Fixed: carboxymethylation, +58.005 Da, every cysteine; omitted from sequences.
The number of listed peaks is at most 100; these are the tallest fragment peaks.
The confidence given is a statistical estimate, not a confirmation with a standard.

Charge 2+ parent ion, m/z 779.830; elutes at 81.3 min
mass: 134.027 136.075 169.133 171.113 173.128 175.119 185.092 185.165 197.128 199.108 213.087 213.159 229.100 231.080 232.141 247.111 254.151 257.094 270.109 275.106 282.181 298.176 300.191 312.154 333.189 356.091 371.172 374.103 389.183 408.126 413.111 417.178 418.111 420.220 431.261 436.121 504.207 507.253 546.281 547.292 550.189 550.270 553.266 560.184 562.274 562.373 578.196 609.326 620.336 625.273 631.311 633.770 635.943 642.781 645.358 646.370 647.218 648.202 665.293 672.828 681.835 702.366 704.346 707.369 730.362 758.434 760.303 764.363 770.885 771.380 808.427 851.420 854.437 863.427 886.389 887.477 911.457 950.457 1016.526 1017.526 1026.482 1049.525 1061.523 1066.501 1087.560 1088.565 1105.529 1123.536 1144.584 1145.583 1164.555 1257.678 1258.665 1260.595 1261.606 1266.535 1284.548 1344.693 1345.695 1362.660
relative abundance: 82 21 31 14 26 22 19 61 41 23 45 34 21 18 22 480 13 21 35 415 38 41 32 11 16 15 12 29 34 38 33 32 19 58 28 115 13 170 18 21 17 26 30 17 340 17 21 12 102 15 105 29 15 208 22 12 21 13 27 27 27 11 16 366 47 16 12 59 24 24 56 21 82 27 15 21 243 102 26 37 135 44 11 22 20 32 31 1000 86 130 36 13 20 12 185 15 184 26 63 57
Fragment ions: 175.119 [y1 +R], 232.141 [y2 +G], 333.189 [y3 +T], 420.220 [y4 +S], 507.253 [y5 +S], 620.336 [y6 +L], 707.369 [y7 +S], 854.437 [y8 +F], 911.457 [y9 +G], 1026.482 [y10 +D], 1123.536 [y11 +P], 562.274 [y11^2], 1284.548 [y12 +C], 642.781 [y12^2], 275.106 [b2 +CL], 436.121 [b3 +C], 648.202 [b5 +PD], 1105.529 [y11-H2O], 553.266 [y11-H2O^2], 1266.535 [y12-H2O], 633.770 [y12-H2O^2], 257.094 [b2-H2O], 418.111 [b3-H2O], 134.027 [a1], 247.111 [a2], 408.126 [a3], 185.092 [internal PD-CO], 213.087 [internal PD], 270.109 [internal PDG], 374.103 [internal CPD], 417.178 [internal PDGF], 504.207 [internal PDGFS]
Proposed peptide: CLCPDGFSLSSTGR
Confidence: high, 99%
Calculated monoisotopic mass: 1557.6439 Da; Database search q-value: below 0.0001

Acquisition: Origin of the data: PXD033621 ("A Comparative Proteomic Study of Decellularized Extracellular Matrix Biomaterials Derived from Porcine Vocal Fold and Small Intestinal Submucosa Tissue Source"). Sample source (organism): Sus scrofa. For digestion, trypsin was used. Instrument of acquisition: Orbitrap Fusion.